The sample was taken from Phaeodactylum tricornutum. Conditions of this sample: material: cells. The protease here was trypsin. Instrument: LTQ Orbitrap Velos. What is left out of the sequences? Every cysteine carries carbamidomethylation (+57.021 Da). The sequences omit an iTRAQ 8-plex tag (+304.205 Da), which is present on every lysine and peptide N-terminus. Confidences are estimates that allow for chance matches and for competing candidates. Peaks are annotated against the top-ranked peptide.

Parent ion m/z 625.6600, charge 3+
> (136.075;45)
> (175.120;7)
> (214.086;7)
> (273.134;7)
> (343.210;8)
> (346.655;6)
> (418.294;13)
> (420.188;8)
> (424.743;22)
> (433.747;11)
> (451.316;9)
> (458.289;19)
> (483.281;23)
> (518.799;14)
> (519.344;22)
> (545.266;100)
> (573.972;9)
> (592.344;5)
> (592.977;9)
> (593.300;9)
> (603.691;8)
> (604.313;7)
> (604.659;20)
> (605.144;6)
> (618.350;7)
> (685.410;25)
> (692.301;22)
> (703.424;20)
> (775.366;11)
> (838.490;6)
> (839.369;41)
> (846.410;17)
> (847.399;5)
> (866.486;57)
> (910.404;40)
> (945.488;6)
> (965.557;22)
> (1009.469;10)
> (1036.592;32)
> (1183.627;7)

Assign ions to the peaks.
| m/z | ion |
|---|---|
| 175.120 | y1 +R |
| 545.266 | y5 |
| 273.134 | y5++ |
| 692.301 | y6 +M(+15.99) |
| 346.655 | y6++ |
| 839.369 | y7 +F |
| 420.188 | y7++ |
| 910.404 | y8 +A |
| 1009.469 | y9 +V |
| 418.294 | b1 +I |
| 519.344 | b2 +T |
| 703.424 | b4 +PS |
| 866.486 | b5 +Y |
| 965.557 | b6 +V |
| 1036.592 | b7 +A |
| 775.366 | y7-CH4SO |
| 846.410 | y8-CH4SO |
| 685.410 | b4-H2O |
| 838.490 | a5 |
| 136.075 | imm Y |

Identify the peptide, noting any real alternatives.
ITPSYVAFM(+15.99)PSGER
Posterior probability: 0.99
Not ruled out: nothing close

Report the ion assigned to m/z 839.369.
Ion y7 is the peak at m/z 839.369: the last 7 residues (FMPSGER), charge 1+.

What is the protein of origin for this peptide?
BiP (Q41074), residues 64 to 77.